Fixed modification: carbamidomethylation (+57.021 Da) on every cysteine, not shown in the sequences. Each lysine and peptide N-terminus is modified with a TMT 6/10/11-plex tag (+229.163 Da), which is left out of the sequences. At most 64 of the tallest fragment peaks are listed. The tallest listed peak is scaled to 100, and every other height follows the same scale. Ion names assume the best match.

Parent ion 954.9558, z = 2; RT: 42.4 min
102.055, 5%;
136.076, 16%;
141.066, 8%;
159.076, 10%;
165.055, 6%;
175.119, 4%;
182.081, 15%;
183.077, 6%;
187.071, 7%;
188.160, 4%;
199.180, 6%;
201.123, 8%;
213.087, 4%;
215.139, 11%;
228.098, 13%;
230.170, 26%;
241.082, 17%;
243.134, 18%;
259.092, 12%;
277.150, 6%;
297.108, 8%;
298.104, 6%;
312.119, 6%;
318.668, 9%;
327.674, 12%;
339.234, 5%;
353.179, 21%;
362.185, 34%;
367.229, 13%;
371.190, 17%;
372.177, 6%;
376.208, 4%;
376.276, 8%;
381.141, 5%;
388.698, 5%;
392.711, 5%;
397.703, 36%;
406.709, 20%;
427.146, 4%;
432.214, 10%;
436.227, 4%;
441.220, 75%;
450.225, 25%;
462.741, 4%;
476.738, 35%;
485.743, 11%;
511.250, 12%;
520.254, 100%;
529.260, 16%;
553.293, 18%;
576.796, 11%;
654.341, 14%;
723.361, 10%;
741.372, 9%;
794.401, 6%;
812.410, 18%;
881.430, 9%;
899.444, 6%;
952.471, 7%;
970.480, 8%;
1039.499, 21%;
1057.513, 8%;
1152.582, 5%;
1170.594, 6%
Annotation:
imm. E	102.055
imm. Y	136.076
internal SA-H2O	141.066
internal SA	159.076
y_1	182.081
internal GE	187.071
internal SL	201.123
internal LE-CO	215.139
cleaved tag	230.170
internal EE-H2O	241.082
internal LE	243.134
internal EE	259.092
y_2	297.108
a_1	339.234
b_1	367.229
internal LEE	372.177
b_8-H2O²⁺	476.738
b_8²⁺	485.743
b_9-H2O²⁺	520.254
b_9²⁺	529.260
b_3	553.293
b_10-H2O²⁺	576.796
b_4	654.341
b_5-H2O	723.361
b_5	741.372
b_6-H2O	794.401
b_6	812.410
b_7-H2O	881.430
b_7	899.444
b_8-H2O	952.471
b_8	970.480
b_9-H2O	1039.499
b_9	1057.513
b_10-H2O	1152.582
b_10	1170.594
Match: HGETSASASLLEEADY
Confidence in the match: 0.99
Precursor error: +1.0 ppm
Cleavages seen: 11 of 15
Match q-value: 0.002
Order not fixed by the main ion series: G2-E3, L11-A14

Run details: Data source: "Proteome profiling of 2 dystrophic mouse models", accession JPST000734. The sample was sourced from Mus musculus. Conditions of this sample: strain: C57BL/6 background; material: tibialis anterior muscle; health: mixed: healthy and Duchenne muscular dystrophy models; time: 80 weeks of age; multiplexed genotypes: wild type, mdx, mdx52 (3 mice each); fraction: IEF fraction 21. Digestion was done with trypsin. Instrument and fragmentation method: Q Exactive, HCD.